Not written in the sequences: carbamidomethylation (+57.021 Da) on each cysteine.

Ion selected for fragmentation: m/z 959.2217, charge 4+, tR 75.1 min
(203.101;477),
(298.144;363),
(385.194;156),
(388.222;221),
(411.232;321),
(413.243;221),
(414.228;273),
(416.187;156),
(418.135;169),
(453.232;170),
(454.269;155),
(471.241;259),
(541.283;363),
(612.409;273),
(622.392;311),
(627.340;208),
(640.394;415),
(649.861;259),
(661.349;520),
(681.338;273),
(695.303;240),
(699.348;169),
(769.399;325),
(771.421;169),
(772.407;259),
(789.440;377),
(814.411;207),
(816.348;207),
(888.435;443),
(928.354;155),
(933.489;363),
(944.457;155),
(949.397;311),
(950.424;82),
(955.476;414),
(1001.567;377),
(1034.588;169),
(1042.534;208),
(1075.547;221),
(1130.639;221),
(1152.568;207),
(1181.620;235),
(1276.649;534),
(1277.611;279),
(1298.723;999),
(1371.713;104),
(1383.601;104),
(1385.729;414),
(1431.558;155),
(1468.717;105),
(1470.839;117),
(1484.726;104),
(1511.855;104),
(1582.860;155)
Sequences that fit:
1. ILEDLNAWSEAQNFANSVACGSASPAELVQCLLQK: 0.90
PTMs: only the fixed ones
Formula: C165H261N45O56S2
Error: +4.6 ppm
Explained intensity: 33%
Bond coverage: 11 of 34
Protein's organism: Mus musculus
Measured neutral mass: 3832.858 Da
Order taken from the database: I1-D4, L5-A7, E10-N13, F14-G21, S22-A23, P25-A26, L28-V29, Q30-K35
Fragment ions:
789.440 y6
1001.567 y8
1130.639 y9
1298.723 y11
649.861 y11^2
1385.729 y12
772.407 y14^2
471.241 b4
769.399 b7
955.476 b8
1042.534 b9
1484.726 b13
453.232 b4-H2O
681.338 b6-NH3

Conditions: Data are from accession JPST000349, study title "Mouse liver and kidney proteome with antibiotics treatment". The sample was sourced from Mus musculus. The study asks how dysbiosis (altered gut flora, for example after antibiotic treatment) changes protein levels in mouse liver and kidney, focusing on drug-metabolizing enzymes and transporters relevant to pharmacokinetics. Proteins were cut into peptides with trypsin. Instrument used: TripleTOF 5600.